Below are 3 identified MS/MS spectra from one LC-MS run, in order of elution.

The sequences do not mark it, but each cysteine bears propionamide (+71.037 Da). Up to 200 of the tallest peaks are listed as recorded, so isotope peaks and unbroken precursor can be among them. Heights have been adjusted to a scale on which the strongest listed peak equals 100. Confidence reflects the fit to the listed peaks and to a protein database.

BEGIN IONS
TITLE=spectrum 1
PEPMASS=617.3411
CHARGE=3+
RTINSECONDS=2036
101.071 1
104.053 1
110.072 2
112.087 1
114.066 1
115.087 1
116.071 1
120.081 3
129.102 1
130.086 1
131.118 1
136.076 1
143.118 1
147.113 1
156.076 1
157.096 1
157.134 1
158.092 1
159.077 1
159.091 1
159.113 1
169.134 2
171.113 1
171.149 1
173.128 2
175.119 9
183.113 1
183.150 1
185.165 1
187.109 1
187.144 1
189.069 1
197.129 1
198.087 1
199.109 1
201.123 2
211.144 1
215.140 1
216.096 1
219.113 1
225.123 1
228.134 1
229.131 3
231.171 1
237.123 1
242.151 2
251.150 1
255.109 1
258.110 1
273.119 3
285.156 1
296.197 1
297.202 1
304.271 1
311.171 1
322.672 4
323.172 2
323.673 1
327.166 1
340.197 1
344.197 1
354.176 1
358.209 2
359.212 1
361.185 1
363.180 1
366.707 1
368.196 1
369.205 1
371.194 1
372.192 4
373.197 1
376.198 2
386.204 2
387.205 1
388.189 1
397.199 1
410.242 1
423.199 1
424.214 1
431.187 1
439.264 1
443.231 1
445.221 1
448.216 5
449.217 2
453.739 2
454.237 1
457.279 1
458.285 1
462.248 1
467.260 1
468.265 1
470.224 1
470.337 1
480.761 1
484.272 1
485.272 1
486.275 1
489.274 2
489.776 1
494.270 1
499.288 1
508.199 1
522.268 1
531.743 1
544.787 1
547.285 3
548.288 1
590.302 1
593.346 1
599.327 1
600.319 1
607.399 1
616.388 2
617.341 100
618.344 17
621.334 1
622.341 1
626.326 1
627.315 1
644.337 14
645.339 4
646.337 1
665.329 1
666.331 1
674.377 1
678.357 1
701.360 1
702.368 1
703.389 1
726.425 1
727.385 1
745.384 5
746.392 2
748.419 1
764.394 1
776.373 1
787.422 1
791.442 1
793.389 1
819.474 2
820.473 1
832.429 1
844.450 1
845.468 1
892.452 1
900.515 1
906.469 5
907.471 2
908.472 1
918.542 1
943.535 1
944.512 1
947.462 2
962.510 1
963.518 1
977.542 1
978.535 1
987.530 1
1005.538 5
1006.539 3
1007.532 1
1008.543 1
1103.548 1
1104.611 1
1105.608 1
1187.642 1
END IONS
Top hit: LQELHGIDVVTPVSADR via the M+1 peak
Chance of being right: 90%
Fragment matches: 644.34: y6 | 175.12: y1 | 906.47: b8 | 448.22: y4 | 1005.54: b9 | 745.38: y7 | 645.34: y6 isotope | 322.67: y6++ | 273.12: y2-NH3 | 547.29: y5 | 1006.54: b9 isotope | 907.47: b8 isotope | 169.13: internal-PV-CO | 201.12: internal-VT | 110.07: imm H | 746.39: y7 isotope | 323.17: y6++ isotope | 453.74: b8++ | 449.22: y4 isotope | 242.15: b2 | 173.13: internal-VT-CO | 1104.61: b10 | 197.13: internal-PV | 844.45: y8 | 158.09: y1-NH3 | 621.33: b5 | 159.11: internal-VS-CO | 678.36: b6 | 454.24: b8++ isotope | 101.07: imm Q | 423.20: internal-HGID | 171.11: internal-GI | 627.32: y6-NH3 | 791.44: b7 | 1105.61: b10 isotope | 548.29: y5 isotope | 908.47: b8 2nd isotope | 371.19: b3 | 977.54: a9 | 187.11: internal-VS | 361.19: y3 | 646.34: y6 2nd isotope | 431.19: y4-NH3 | 622.34: b5 isotope | 159.08: internal-SA | 112.09: imm R-NH3 | 225.12: b2-NH3 | 626.33: y6-H2O | 484.27: b4 | 143.12: internal-GI-CO | 1187.64: b11-H2O | 258.11: internal-QE | 470.22: internal-PVSAD | 987.53: b9-H2O | 251.15: internal-LH | 494.27: b9-H2O++ | 445.22: b8-NH3++ | 323.67: y6++ 2nd isotope | 216.10: y4-NH3++ | 183.11: internal-VT-H2O | 311.17: b5++ | 199.11: internal-TP

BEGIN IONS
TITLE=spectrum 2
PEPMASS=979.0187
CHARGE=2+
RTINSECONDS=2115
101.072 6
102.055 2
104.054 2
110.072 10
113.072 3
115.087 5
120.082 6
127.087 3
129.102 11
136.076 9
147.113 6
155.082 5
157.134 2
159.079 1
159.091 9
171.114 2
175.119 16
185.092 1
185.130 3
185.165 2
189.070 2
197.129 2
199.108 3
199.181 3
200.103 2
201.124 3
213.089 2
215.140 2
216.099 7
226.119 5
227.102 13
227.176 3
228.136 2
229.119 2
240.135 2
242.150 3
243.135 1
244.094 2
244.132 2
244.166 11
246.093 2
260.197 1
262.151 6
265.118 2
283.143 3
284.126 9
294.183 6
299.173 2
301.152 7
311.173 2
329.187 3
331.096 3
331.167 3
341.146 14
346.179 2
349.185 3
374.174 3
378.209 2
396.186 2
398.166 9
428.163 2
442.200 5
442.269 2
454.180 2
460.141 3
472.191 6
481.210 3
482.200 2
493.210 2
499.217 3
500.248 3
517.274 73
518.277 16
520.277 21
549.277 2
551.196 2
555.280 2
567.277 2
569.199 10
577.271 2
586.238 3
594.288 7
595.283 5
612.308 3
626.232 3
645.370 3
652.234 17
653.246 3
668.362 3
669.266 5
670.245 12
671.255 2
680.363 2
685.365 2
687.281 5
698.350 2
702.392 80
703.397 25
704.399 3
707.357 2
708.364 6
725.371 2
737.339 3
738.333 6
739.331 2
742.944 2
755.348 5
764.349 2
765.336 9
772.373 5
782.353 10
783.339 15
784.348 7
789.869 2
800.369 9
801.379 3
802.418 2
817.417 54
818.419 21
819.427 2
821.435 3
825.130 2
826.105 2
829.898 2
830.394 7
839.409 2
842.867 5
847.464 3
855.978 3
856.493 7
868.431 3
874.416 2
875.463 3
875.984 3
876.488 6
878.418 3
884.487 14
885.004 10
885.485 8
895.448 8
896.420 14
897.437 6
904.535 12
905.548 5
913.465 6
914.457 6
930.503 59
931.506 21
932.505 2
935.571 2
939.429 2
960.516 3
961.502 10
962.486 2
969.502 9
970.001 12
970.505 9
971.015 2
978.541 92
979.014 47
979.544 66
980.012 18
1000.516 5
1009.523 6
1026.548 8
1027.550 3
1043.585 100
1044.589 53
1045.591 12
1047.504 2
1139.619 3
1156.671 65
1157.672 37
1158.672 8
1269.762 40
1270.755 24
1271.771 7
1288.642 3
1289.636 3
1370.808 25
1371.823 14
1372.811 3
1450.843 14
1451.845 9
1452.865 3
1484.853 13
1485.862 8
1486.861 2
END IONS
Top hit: GMGPENTLILIDGKPASSR via the M+1 peak
Chance of being right: 99%
Fragment matches: 1043.59: y10 | 702.39: y7 | 517.27: y5 | 1156.67: y11 | 930.50: y9 | 817.42: y8 | 1044.59: y10 isotope | 1269.76: y12 | 1157.67: y11 isotope | 703.40: y7 isotope | 1370.81: y13 | 1270.76: y12 isotope | 931.51: y9 isotope | 818.42: y8 isotope | 518.28: y5 isotope | 175.12: y1 | 783.34: b8-NH3 | 884.49: y17++ | 896.42: b9-NH3 | 1371.82: y13 isotope | 341.15: internal-PEN | 227.10: internal-PE | 1484.85: y14 | 670.25: b7-NH3 | 1045.59: y10 2nd isotope | 970.00: prec-NH3++ | 569.20: b6-NH3 | 782.35: b8-H2O | 398.17: internal-GPEN | 970.51: prec-NH3++ isotope | 800.37: b8 | 284.13: internal-GPE | 969.50: prec-H2O++ | 895.45: b9-H2O | 1158.67: y11 2nd isotope | 1485.86: y14 isotope | 1026.55: b10 | 784.35: b8-NH3 isotope | 216.10: internal-NT | 301.15: internal-DGK | 1009.52: b10-NH3 | 262.15: y2 | 472.19: b5 | 913.47: y9-NH3 | 876.49: y17-NH3++ isotope | 155.08: internal-GP | 669.27: b7-H2O | 772.37: a8 | 687.28: b7 | 199.18: internal-LI-CO | 201.12: internal-ID-CO | 586.24: b6 | 875.98: y17-NH3++ | 349.19: y3 | 1027.55: b10 isotope | 801.38: b8 isotope | 127.09: internal-GP-CO | 668.36: internal-PENTLI | 645.37: y6 | 227.18: internal-LI | 704.40: y7 2nd isotope | 500.25: y5-NH3 | 199.11: internal-PE-CO | 1139.62: b11 | 855.98: y16++ | 331.17: y3-H2O | 847.46: y16-NH3++ | 1486.86: y14 2nd isotope | 971.02: prec-NH3++ 2nd isotope | 454.18: b5-H2O | 244.09: internal-EN | 685.37: y7-NH3 | 932.51: y9 2nd isotope | 215.14: internal-TL | 819.43: y8 2nd isotope | 102.06: imm E | 555.28: internal-PENTL | 189.07: b2 | 104.05: imm M | 742.94: y14++ | 197.13: internal-TL-H2O | 246.09: b3 | 229.12: internal-ID | 442.27: internal-NTLI | 159.08: internal-AS

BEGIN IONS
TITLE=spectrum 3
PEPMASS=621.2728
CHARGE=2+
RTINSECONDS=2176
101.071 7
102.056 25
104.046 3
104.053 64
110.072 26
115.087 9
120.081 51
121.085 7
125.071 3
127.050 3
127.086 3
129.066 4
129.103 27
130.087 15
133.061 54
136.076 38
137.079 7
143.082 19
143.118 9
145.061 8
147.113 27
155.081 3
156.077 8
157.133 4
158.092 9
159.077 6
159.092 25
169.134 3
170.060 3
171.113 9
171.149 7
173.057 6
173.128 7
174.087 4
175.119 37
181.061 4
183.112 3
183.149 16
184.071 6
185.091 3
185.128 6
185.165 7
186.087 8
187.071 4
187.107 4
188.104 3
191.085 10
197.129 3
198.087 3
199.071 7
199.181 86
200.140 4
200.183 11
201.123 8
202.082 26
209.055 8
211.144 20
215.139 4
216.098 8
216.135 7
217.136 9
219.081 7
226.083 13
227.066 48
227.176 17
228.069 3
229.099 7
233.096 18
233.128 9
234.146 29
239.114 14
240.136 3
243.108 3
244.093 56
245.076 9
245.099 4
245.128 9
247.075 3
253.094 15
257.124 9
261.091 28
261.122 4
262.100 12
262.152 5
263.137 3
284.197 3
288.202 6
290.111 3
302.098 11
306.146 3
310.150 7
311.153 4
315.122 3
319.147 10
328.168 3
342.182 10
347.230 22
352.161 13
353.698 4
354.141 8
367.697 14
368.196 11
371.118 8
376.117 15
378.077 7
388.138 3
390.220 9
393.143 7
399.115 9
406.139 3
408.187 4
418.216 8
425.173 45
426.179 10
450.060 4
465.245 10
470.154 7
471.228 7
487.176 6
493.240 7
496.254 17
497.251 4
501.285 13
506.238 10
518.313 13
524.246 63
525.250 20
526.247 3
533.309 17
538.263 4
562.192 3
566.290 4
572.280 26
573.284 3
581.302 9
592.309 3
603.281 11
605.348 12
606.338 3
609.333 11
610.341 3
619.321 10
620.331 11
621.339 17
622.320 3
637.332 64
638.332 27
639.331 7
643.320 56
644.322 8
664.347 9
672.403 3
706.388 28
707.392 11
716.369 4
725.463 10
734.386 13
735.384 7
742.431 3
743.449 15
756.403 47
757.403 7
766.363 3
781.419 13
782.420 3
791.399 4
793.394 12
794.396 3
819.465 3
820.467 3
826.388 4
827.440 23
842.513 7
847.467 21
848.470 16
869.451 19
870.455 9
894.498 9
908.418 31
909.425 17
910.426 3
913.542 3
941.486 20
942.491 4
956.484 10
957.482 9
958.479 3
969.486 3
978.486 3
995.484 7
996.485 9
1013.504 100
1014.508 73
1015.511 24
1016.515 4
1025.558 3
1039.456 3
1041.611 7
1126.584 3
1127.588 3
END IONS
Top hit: GGSMDEMWLSK via the M+1 peak
Chance of being right: 90%
Fragment matches: 104.05: imm M | 908.42: y7 | 234.15: y2 | 147.11: y1 | 129.10: y1-H2O | 202.08: b3 | 159.09: imm W | 102.06: imm E | 347.23: y3 | 909.43: y7 isotope | 533.31: y4 | 130.09: y1-NH3 | 793.39: y6 | 664.35: y5 | 216.14: y2-H2O | 184.07: b3-H2O | 174.09: a3 | 910.43: y7 2nd isotope | 794.40: y6 isotope | 1039.46: y8

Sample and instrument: The protease here was trypsin. The instrument in this experiment was Q Exactive.